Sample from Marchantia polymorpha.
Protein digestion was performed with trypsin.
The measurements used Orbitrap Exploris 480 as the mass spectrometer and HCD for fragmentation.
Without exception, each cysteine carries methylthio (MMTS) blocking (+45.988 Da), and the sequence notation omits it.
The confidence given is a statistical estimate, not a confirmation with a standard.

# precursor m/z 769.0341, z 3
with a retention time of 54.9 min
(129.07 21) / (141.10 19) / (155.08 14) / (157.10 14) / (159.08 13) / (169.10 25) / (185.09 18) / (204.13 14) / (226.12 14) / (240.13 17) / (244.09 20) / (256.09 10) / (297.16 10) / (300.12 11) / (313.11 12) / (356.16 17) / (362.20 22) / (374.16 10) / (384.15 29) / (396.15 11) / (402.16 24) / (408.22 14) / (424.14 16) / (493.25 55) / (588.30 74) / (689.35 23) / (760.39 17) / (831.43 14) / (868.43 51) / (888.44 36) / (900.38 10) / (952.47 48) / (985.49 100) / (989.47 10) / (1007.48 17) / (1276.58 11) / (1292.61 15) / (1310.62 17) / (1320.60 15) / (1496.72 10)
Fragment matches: no ion series assigned
Rank 1: no peptide assigned
Neutral mass: 2304.080 Da